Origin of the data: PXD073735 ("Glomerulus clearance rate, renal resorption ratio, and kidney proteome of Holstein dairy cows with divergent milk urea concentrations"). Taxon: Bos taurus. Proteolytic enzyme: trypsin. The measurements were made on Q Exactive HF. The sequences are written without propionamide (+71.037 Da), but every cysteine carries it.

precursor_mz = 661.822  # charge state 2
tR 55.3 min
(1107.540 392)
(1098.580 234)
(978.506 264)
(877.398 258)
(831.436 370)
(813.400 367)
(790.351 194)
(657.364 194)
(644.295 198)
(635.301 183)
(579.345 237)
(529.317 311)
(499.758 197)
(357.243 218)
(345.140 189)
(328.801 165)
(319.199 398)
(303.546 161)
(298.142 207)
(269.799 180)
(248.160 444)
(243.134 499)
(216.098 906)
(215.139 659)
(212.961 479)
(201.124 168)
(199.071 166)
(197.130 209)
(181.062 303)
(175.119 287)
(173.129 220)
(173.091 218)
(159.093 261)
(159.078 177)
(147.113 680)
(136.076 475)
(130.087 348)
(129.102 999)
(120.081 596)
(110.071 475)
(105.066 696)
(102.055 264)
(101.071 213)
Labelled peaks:
147.11	y1 +K
248.16	y2 +T
319.20	y3 +A
579.35	y5 +FL
831.44	y7 +DH
978.51	y8 +F
1107.54	y9 +E
216.10	b2 +SQ
345.14	b3 +E
129.10	y1-H2O
130.09	y1-NH3
199.07	b2-NH3
101.07	Imm-Q
102.06	Imm-E
110.07	Imm-H
120.08	Imm-F
Proposed sequence: SQEFDHFLATK - 99%
Modifications: none
Formula: C60H87N15O19
Monoisotopic mass: 1321.6303 Da
Bond coverage: 7 of 10
Observed mass: 1321.629 Da
Termini: one end was not made by the enzyme
Residues whose order the peaks leave open: S1-Q2, D5-H6, F7-L8